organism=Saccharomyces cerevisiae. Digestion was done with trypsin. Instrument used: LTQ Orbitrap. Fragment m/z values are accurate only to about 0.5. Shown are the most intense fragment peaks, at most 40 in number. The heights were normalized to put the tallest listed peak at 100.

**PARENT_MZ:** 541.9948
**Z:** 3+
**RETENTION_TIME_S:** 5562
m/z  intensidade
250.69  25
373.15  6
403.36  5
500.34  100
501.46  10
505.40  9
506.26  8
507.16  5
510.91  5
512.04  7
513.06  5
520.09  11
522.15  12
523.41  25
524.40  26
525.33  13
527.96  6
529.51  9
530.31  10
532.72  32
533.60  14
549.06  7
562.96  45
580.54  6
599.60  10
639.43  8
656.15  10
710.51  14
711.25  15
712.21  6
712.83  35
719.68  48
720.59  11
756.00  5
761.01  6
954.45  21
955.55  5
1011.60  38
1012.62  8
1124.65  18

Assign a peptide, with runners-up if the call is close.
LSLLLVEDKIPLDR
Conf.: 0.99

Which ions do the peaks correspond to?
y4²⁺ (250.69), y3 (403.36), y4 (500.34), y4 M+1 (501.46), b10²⁺ (562.96), y10²⁺ (599.60), b6 (639.43), y11²⁺ (656.15), y12²⁺ (712.83), y13²⁺ (756.00), b9 (1011.60), b9 M+1 (1012.62), b10 (1124.65)

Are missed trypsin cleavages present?
1 skipped, after K9.

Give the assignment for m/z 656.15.
m/z 656.15 is due to y11²⁺, that is, the last 11 residues (LLVEDKIPLDR), charge 2+.